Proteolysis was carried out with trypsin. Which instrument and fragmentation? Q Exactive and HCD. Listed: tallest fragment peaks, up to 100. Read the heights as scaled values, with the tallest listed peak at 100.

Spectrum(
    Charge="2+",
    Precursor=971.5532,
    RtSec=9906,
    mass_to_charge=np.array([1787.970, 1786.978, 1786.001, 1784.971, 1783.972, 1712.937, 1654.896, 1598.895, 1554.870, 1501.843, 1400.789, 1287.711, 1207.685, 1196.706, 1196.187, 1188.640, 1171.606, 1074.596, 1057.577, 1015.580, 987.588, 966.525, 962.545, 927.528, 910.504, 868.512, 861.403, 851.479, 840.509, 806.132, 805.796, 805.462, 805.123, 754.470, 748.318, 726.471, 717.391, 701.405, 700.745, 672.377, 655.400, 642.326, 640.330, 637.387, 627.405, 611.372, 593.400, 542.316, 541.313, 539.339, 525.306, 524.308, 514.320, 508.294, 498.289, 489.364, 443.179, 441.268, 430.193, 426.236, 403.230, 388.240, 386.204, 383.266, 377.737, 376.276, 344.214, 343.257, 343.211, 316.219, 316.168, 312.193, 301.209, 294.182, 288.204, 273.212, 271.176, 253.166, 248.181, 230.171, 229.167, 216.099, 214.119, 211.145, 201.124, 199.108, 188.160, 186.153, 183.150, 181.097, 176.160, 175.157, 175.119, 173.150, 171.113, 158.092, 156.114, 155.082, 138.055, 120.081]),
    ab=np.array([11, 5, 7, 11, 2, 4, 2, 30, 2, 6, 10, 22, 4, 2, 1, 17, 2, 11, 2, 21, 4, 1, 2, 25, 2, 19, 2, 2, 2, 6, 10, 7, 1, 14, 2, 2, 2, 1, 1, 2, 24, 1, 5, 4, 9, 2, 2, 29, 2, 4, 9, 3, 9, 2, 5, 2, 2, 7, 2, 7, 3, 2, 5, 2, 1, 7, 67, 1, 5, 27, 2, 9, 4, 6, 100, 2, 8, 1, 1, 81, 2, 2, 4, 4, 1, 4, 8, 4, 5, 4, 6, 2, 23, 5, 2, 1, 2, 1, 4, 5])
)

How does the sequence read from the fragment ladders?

The 2+ precursor at m/z 971.5532 corresponds to a neutral mass of 1941.092 Da.

Stepping through the y ions from the C-terminus, beginning from water plus a proton (19.018):
y1 175.119: +156.101 = R
y2 288.204: +113.085 = L/I
y3 403.230: +115.026 = D
y? 717.391: +314.161 = an open gap
y? 927.528: +210.137 = a gap that may be L/I + P (this step gives no order)
y? 1074.596: +147.068 = F
y? 1188.640: +114.044 = N
y? 1287.711: +99.071 = V
y? 1400.789: +113.078 = L/I
y? 1501.843: +101.054 = T
y? 1598.895: +97.052 = P
From: last y ion; to: whole peptide (MH+); difference: 343.20 = N with the terminal +229.16

From the N-terminus, the b series, with one proton (1.007) as its origin:
b1 344.214: +343.207 = N with the terminal +229.16
b2 441.268: +97.054 = P
b3 542.316: +101.048 = T
b4 655.400: +113.084 = L/I
b5 754.470: +99.070 = V
b6 868.512: +114.042 = N
b7 1015.580: +147.068 = F
b? 1654.896: +639.316 = an open gap
From the final b ion to the whole peptide (MH+ minus water): 269.19 = a gap that may be L/I + R (this step gives no order)

That gives [+229.1629]-NPTLVNF<210.137><314.161>DLR; these steps do not settle the rest. I and L are not distinguished.

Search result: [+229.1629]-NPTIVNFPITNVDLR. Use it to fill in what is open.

The gap of 210.137 is PI, calculated 210.137.
The gap of 314.161 is TNV, calculated 314.159.
The peptide's calculated mass is 1941.089 Da.

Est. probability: 99%
Ion assignments: 120.081 immonium F, 158.092 y1-NH3, 171.113 internal-PT-CO, 175.119 y1, 181.097 internal-PT-H2O, 183.150 internal-PI-CO, 199.108 internal-PT, 211.145 internal-PI, 214.119 internal-VN, 216.099 internal-TN, 230.171 intact tag, 271.176 y2-NH3, 288.204 y2, 294.182 internal-PTI-H2O, 312.193 internal-PTI, 316.219 a1, 344.214 b1, 386.204 y3-NH3, 403.230 y3, 426.236 internal-PITN, 430.193 internal-TNVD, 441.268 b2, 514.320 a3, 524.308 b3-H2O, 525.306 internal-PTIVN, 542.316 b3, 627.405 a4, 637.387 b4-H2O, 640.330 internal-PITNVD, 655.400 b4, 672.377 internal-PTIVNF, 717.391 y6, 726.471 a5, 754.470 b5, 851.479 b6-NH3, 868.512 b6, 910.504 y8-NH3, 927.528 y8, 962.545 p-H2O^2, 987.588 a7, 1015.580 b7, 1057.577 y9-NH3, 1074.596 y9, 1171.606 y10-NH3, 1188.640 y10, 1287.711 y11, 1400.789 y12, 1501.843 y13, 1598.895 y14, 1654.896 b13